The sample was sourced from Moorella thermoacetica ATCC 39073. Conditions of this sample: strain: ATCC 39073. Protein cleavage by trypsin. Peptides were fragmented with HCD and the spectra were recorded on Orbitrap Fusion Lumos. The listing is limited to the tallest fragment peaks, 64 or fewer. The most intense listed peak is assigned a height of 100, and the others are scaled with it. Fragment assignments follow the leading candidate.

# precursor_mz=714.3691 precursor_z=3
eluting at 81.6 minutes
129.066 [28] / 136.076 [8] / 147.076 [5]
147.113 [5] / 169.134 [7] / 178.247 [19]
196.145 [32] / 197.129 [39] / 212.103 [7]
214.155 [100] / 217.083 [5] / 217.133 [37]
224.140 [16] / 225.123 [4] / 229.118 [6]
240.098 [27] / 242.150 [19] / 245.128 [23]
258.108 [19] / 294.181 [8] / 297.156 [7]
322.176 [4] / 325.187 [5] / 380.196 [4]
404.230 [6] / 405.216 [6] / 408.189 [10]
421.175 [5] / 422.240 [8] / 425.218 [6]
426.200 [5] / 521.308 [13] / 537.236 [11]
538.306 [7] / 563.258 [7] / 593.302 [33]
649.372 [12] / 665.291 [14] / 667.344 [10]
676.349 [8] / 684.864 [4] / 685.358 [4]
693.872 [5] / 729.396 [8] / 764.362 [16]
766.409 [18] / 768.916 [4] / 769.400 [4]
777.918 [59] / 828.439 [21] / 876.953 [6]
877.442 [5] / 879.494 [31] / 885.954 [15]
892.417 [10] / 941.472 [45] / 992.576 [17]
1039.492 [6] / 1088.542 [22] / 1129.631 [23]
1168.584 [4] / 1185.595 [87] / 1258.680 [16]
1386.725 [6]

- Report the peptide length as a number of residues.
  18 residues in total.

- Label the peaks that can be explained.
  425.218  y3
538.306  y4
667.344  y5
766.409  y6
879.494  y7
992.576  y8
1129.631  y9
1258.680  y10
1386.725  y11
693.872  y11++
729.396  y12++
777.918  y13++
828.439  y14++
885.954  y15++
258.108  b2
245.128  y2-NH3
408.189  y3-NH3
684.864  y11-H2O++
685.358  y11-NH3++
768.916  y13-H2O++
769.400  y13-NH3++
876.953  y15-H2O++
877.442  y15-NH3++
240.098  b2-H2O
297.156  int PAQ
380.196  int EHL
426.200  int PAQE
563.258  int PAQEH
136.076  imm. Y

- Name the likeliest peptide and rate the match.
  EQIDTPAQEHLIVELYSR
Probability: 99%
Alternatives: none in contention
Likely also present: QIPFYEQVQFK/2 at m/z 713.87, with y1 147.113, b2 242.150, y2 294.181, y3 422.240, y4 521.308, y7 941.472, y8 1088.542, y9 1185.595